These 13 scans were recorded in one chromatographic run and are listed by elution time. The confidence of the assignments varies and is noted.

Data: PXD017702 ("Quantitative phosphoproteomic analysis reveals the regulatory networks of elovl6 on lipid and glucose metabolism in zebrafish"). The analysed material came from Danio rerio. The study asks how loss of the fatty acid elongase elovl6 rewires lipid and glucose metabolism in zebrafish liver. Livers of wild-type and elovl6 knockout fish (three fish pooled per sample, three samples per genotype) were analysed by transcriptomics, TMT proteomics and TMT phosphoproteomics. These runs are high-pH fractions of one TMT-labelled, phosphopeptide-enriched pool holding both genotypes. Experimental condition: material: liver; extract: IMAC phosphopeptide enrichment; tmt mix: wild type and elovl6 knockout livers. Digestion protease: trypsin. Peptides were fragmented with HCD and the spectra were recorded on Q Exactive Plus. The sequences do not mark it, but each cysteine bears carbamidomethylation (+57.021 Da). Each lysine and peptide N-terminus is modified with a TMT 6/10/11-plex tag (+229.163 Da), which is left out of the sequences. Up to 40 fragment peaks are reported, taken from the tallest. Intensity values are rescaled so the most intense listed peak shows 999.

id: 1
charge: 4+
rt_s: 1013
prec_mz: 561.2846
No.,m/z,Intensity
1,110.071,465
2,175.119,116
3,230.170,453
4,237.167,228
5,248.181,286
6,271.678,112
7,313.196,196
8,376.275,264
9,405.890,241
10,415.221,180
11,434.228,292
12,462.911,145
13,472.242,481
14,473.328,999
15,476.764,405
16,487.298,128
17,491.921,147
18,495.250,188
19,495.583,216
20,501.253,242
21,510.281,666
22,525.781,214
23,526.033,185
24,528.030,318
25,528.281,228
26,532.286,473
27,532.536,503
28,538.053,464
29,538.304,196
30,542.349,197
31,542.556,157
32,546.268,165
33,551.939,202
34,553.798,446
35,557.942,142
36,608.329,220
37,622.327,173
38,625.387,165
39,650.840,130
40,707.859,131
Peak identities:
y1 376.28
y2 473.33
y2^2 237.17
b5^2 510.28
b6^2 553.80
b7^2 622.33
b7^3 415.22
b8^2 650.84
b8^3 434.23
b9^2 707.86
b9^3 472.24
b10^3 501.25
y3-H3PO4 542.35
y3-H3PO4^2 271.68
Imm-H 110.07
cleaved tag 230.17
Best candidate: AMKDDSHGNSTS(+79.97)PK
Posterior probability: 98%
Chemical formula: C82[13C]12H156N22[15N]3O33PS
Share of listed intensity explained: 49%
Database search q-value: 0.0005
Protein: N-acylneuraminate cytidylyltransferase A (cmasa, Q0E671)
Position in protein: 11-24
Taxon: Danio rerio
Order taken from the database: A1-D5, T11-S12

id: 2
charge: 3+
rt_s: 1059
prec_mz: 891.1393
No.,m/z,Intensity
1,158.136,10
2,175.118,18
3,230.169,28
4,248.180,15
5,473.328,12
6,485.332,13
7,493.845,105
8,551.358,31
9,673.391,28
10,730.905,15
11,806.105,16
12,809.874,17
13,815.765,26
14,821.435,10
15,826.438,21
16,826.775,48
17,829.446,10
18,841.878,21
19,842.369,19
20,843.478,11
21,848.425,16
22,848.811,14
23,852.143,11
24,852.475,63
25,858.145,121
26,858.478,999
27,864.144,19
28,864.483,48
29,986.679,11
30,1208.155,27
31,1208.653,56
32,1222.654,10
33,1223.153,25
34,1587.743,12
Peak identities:
y2 473.33
y4 986.68
y4^2 493.85
y5^2 551.36
y7^2 673.39
y8^2 730.91
y4-NH3^2 485.33
y11-H3PO4^2 829.45
b11-H3PO4 1587.74
prec-H3PO4^3 858.48
cleaved tag 230.17
Best candidate: AKEEAGS(+79.97)DEDDKRPK
Posterior probability: 90%
Chemical formula: C99[13C]16H192N25[15N]4O40P
Share of listed intensity explained: 66%
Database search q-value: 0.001
Protein: Protein IWS1 homolog isoform X1 (iws1, A0A8M1RRH3)
Position in protein: 147-161
Taxon: Danio rerio
Order taken from the database: A1-S7, E9-D10, K12-R13, P14-K15

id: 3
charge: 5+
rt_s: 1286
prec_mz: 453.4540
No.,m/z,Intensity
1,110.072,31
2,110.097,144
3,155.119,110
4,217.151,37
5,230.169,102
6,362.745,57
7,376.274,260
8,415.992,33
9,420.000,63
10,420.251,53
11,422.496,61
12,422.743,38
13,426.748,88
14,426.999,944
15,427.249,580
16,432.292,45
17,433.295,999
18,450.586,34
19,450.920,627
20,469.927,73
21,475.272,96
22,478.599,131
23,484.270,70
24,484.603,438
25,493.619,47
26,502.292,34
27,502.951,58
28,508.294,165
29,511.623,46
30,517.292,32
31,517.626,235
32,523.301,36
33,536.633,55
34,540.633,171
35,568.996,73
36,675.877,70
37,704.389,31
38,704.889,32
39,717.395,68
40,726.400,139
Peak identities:
y1 376.27
y2 433.30
y2^2 217.15
b2^2 362.75
b7^2 675.88
b7^3 450.92
b8^2 726.40
b8^3 484.60
b9^3 517.63
b8-H2O^2 717.40
Imm-H 110.07
cleaved tag 230.17
Best candidate: HKPREEDTVS(+79.97)LGK
Posterior probability: 80%
Lower-ranked matches: HKPREEDT(+79.97)VSLGK - 15%
Protein: Vacuolar protein sorting-associated protein 18 homolog (vps18, P59015)
Position in protein: 913-925
Taxon: Danio rerio

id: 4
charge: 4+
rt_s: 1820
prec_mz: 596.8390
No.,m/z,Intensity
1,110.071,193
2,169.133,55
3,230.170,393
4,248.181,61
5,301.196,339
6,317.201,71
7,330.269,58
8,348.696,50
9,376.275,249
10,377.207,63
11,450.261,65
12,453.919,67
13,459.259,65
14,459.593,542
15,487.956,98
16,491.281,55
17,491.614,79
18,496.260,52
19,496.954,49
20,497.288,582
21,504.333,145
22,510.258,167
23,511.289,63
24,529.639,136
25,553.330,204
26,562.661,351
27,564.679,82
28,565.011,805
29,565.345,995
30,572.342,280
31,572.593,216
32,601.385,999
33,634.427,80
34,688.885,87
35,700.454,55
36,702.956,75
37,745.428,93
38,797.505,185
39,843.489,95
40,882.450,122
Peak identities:
y1 376.28
y2 504.33
y3 601.39
y3^2 301.20
y4 700.45
y5 797.51
y7^2 634.43
y8^2 702.96
b1 317.20
b7-H3PO4 882.45
b8-H3PO4^2 510.26
b9-H3PO4^2 688.89
b10-H3PO4^2 745.43
b12-H3PO4^2 843.49
prec-H3PO4^4 572.34
Imm-H 110.07
cleaved tag 230.17
prec-H3PO4^4 M+1 572.59
Best candidate: SPS(+79.97)VNGEHKLPVPQK
Posterior probability: 90%
Lower-ranked matches: S(+79.97)PSVNGEHKLPVPQK - 5%
Chemical formula: C95[13C]12H178N24[15N]3O31P
Share of listed intensity explained: 46%
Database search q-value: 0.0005
Protein: F-BAR and double SH3 domains protein 2 isoform X1 (fchsd2, A0AC58HWC8)
Position in protein: 707-721
Taxon: Danio rerio
Order taken from the database: P2-E7, K9-L10

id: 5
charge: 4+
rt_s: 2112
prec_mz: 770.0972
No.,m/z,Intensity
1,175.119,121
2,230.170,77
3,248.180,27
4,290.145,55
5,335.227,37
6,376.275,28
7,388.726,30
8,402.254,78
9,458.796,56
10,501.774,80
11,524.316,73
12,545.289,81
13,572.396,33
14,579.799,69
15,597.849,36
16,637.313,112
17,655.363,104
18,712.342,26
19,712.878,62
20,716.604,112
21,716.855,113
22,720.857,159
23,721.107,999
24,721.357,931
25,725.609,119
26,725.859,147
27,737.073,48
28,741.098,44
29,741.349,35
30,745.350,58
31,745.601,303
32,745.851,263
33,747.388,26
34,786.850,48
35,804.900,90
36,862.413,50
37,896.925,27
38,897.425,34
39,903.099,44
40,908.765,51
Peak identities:
y1 175.12
y2 290.15
y4^2 388.73
y6^2 501.77
y7^2 545.29
b3^2 402.25
b4^2 458.80
b5^2 524.32
b6^2 597.85
b7^2 655.36
b8^2 712.88
y8-H3PO4^2 579.80
y9-H3PO4^2 637.31
b9-H3PO4^2 747.39
b10-H3PO4^2 804.90
b11-H3PO4^2 862.41
prec-H3PO4^4 745.60
cleaved tag 230.17
prec-H3PO4^4 M+1 745.85
Best candidate: KSELMFDDS(+79.97)DDS(+79.97)SPEKEDR
Posterior probability: 65%
Lower-ranked matches: KSELMFDDS(+79.97)DDSS(+79.97)PEKEDR - 30%
Protein: PAX-interacting protein 1 (paxip1, Q5XIY8)
Position in protein: 243-261
Taxon: Danio rerio

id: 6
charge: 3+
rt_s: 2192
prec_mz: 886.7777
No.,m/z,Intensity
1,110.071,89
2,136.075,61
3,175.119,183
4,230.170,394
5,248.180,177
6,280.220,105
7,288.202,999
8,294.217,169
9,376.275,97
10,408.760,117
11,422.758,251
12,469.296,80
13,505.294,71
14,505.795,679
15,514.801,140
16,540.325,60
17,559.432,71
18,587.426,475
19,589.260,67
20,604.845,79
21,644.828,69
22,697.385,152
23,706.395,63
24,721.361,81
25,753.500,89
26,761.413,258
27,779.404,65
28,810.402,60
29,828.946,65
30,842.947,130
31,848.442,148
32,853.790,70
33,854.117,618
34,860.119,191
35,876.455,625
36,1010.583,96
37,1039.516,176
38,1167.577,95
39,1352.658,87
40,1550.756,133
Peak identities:
y1 175.12
y2 288.20
y7 779.40
y8 876.46
y9 1039.52
y10 1167.58
y12 1352.66
y14 1550.76
b1 587.43
b1^2 294.22
b3^2 422.76
b10^2 810.40
b5-H3PO4 1010.58
b5-H3PO4^2 505.80
b7-H3PO4^2 604.85
b7-H2O^2 644.83
b9-H3PO4^2 697.39
b10-H3PO4^2 761.41
b11-H3PO4^2 842.95
a1 559.43
prec-H3PO4^3 854.12
internal PATFGD 589.26
Imm-Y 136.08
cleaved tag 230.17
Best candidate: KPCPS(+79.97)PTGQQYPATFGDLR
Posterior probability: 99%
Chemical formula: C109[13C]8H183N28[15N]2O36PS
Share of listed intensity explained: 78%
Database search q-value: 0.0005
Protein: F-box/WD repeat-containing protein 7 (fbxw7, A0A8M9PIU0)
Position in protein: 322-340
Taxon: Danio rerio
Order taken from the database: P2-C3, P4-S5, P6-T7, G8-Q9, A13-D17

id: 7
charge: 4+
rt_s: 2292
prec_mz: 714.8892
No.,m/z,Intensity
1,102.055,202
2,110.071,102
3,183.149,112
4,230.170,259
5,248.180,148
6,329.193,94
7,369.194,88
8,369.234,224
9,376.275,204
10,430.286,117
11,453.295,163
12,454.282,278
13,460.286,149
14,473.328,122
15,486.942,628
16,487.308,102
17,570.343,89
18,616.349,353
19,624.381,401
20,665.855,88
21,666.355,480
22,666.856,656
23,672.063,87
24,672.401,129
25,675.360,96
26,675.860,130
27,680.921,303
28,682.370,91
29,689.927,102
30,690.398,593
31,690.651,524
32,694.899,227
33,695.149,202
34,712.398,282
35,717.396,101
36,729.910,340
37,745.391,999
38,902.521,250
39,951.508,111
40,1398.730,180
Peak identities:
y3 329.19
y6 624.38
y11^2 729.91
y11^3 486.94
y16^2 951.51
b2 430.29
b3 487.31
b4 616.35
b5 745.39
b12 1398.73
y11-H3PO4^2 680.92
y16-H3PO4^2 902.52
a5 717.40
prec-H3PO4^4 690.40
Imm-E 102.06
cleaved tag 230.17
prec-H3PO4^4 M+1 690.65
Best candidate: SLGEEPLGASLDPGRKS(+79.97)PVVGPR
Posterior probability: 90%
Chemical formula: C116[13C]8H209N32[15N]2O40P
Share of listed intensity explained: 57%
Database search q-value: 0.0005
Protein: SH3 and multiple ankyrin repeat domains protein 3 isoform X1 (shank3a, A0AC58HWG2)
Position in protein: 1748-1770
Taxon: Danio rerio
Order taken from the database: S1-L2, P6-L7, G8-D12, P13-S17, P18-V20, G21-R23

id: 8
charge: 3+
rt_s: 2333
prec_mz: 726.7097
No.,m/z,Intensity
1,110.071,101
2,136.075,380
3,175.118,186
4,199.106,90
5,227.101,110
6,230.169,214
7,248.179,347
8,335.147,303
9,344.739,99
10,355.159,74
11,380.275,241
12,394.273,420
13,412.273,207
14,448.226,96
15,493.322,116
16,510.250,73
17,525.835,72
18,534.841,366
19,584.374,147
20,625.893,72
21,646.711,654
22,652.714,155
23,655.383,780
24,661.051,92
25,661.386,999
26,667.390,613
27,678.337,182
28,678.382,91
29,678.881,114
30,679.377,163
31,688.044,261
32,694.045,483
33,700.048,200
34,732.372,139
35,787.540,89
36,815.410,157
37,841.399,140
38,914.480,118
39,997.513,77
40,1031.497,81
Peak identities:
y1 175.12
y3 448.23
y6 732.37
b2^2 344.74
b3 787.54
b3^2 394.27
b5^2 493.32
y7-H3PO4 815.41
y8-H3PO4 914.48
b6-H3PO4^2 534.84
b7-H3PO4^2 584.37
prec-H3PO4^3 694.05
cleaved tag 230.17
Best candidate: TKVPTT(+79.97)VT(+79.97)NAVSWR
Posterior probability: 95%
Chemical formula: C85[13C]8H156N22[15N]2O31P2
Share of listed intensity explained: 28%
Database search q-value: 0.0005
Protein: AP-1 complex subunit mu-2 (ap1m2, F1R3L9)
Position in protein: 147-160
Taxon: Danio rerio
Order taken from the database: T1-K2, P4-T5, T6-T8, N9-V11, S12-W13

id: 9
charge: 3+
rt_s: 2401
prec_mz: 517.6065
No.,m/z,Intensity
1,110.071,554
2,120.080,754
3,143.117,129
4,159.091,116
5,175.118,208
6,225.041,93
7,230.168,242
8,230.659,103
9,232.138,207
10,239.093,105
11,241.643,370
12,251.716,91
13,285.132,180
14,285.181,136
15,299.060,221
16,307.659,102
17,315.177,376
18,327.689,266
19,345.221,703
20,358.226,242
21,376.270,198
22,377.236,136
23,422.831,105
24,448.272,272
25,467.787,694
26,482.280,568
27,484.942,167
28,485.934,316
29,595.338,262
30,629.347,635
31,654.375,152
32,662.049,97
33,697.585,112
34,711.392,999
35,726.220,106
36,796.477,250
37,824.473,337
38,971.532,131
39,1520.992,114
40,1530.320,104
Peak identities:
y1 175.12
y2 232.14
y3 345.22
y4 482.28
y4^2 241.64
y5 629.35
y5^2 315.18
b1 358.23
b5-H3PO4 654.38
b6-H3PO4 711.39
b7-H3PO4 824.47
prec-H3PO4^3 484.94
internal FH 285.13
Imm-H 110.07
Imm-F 120.08
cleaved tag 230.17
Best candidate: QLS(+79.97)GGGIFHIGR
Posterior probability: 99%
Chemical formula: C63[13C]4H109N19[15N]O20P
Share of listed intensity explained: 61%
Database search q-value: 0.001
Protein: Chloride channel protein (clcn7, A0JMG8)
Position in protein: 35-46
Taxon: Danio rerio
Order taken from the database: L2-I7

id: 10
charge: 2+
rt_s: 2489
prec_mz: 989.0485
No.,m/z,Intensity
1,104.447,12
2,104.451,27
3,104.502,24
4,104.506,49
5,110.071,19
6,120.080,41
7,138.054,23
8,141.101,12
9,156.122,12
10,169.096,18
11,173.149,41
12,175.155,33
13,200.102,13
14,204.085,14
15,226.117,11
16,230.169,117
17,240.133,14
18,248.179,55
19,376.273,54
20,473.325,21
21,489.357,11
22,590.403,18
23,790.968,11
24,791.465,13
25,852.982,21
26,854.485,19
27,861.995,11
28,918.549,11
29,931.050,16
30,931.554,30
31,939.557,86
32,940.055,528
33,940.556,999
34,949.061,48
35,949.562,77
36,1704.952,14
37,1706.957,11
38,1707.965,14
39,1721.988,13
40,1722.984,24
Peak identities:
y1 376.27
y2 489.36
y3 590.40
y9^2 790.97
prec-H3PO4^2 940.06
Imm-F 120.08
cleaved tag 230.17
y9^2 M+1 791.47
prec-H3PO4^2 M+1 940.56
Best candidate: S(+79.97)FEEKVETLK
Posterior probability: 90%
Chemical formula: C78[13C]12H149N15[15N]3O28P
Share of listed intensity explained: 69%
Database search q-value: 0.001
Protein: Tumor protein D52 isoform X1 (tpd52, A0A8M2B6H9)
Position in protein: 197-206
Taxon: Danio rerio
Order taken from the database: F2-E7

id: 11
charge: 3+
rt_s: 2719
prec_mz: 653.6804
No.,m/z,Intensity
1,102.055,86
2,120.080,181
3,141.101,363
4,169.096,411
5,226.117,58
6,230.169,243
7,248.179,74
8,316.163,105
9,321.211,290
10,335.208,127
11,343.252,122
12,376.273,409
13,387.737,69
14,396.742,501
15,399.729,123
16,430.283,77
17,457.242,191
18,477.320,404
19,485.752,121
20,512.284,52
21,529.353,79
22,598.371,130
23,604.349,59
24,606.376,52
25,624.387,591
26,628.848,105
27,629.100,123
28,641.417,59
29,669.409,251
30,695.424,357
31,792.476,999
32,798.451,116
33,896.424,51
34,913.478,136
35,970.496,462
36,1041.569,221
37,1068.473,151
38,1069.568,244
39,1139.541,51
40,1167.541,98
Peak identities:
y1 376.27
y2 477.32
y3 624.39
y4 695.42
y5 792.48
y5^2 396.74
b1 343.25
b2 430.28
b3 529.35
b6 896.42
b8 1068.47
b9 1167.54
y3-H2O 606.38
y5-H2O^2 387.74
b4-H3PO4 598.37
b5-H3PO4 669.41
b6-H3PO4 798.45
b7-H3PO4 913.48
b8-H3PO4 970.50
b9-H3PO4 1069.57
a9 1139.54
internal PA-CO 141.10
internal PA 169.10
internal PAF 316.16
Imm-E 102.06
Imm-F 120.08
cleaved tag 230.17
Best candidate: ISVS(+79.97)AEDGVPAFTK
Posterior probability: 99%
Chemical formula: C79[13C]8H142N17[15N]2O29P
Share of listed intensity explained: 81%
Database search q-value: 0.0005
Protein: lysophospholipase (pnpla6, A0A8M2B6R2)
Position in protein: 406-419
Taxon: Danio rerio
Order taken from the database: S4-E6, D7-G8

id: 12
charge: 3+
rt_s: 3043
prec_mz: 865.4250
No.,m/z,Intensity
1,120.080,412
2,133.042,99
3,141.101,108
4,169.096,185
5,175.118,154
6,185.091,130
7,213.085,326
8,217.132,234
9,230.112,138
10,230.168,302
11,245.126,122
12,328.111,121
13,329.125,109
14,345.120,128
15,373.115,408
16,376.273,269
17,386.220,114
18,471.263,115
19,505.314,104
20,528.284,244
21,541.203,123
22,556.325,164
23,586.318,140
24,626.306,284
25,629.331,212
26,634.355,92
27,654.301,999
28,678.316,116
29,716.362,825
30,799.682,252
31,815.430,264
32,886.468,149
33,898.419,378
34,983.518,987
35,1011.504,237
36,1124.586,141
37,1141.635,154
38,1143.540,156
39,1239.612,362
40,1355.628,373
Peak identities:
y1 175.12
y4 471.26
y5 528.28
y6 629.33
y7 716.36
y8 815.43
y9 886.47
y10 983.52
y11 1143.54
y13 1355.63
y13^2 678.32
b4 654.30
b6 898.42
b7 1011.50
b8 1124.59
b9 1239.61
b2-H3PO4 386.22
b4-H3PO4 556.33
b9-H3PO4 1141.64
a4 626.31
internal PA-CO 141.10
internal PA 169.10
internal DP-CO 185.09
internal DP 213.09
internal PF-CO 217.13
internal PF 245.13
internal DPD 328.11
internal CPA 329.13
internal PDC 373.12
internal PDCPA 541.20
internal PFLLD 586.32
Imm-F 120.08
Imm-C(cam) 133.04
cleaved tag 230.17
Best candidate: S(+79.97)SGLPFLLDPDCPAVSTGPAQR
Posterior probability: 55%
Lower-ranked matches: SS(+79.97)GLPFLLDPDCPAVSTGPAQR - 45%
Protein: Protein scribble homolog (scrib, Q4H4B6)
Position in protein: 844-865
Taxon: Danio rerio

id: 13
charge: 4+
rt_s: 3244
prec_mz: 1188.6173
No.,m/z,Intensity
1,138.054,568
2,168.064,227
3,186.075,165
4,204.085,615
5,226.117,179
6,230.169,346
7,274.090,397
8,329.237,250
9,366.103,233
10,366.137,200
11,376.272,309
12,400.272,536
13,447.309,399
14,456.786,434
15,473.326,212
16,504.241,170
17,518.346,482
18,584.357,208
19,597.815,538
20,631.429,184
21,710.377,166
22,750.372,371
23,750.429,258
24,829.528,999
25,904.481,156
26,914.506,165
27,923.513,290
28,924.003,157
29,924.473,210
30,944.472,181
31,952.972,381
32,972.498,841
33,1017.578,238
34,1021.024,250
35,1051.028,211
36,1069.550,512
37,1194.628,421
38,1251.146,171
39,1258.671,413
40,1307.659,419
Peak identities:
y1 376.27
y2 447.31
y3 518.35
y4 631.43
y6 829.53
y9 1194.63
y9^2 597.82
y16^2 972.50
y17^2 1021.02
y18^2 1069.55
b1 329.24
b2 400.27
b4 584.36
b15^2 952.97
b17^2 1051.03
b22^2 1307.66
y7-H3PO4^2 456.79
y16-H3PO4^2 923.51
b6-H3PO4 750.43
b22-H3PO4^2 1258.67
internal PST(+79.97) 366.10
internal PPPPD 504.24
cleaved tag 230.17
Best candidate: VAPSPS(+79.97)PLLEHCPPLPVISQANPPPPPPDFVPST(+79.97)PTLAAK
Posterior probability: 85%
Lower-ranked matches: anything else - 15%
Chemical formula: C207[13C]8H340N48[15N]2O64P2S
Share of listed intensity explained: 67%
Protein: Uncharacterized protein si:dkey-157l19.2 (si:dkey-157l19.2, A0A8N7T7K5)
Position in protein: 747-786
Taxon: Danio rerio
Order taken from the database: P3-S4, P5-L15, P16-V17, I18-N22, P25-V31, P32-T34, P35-T36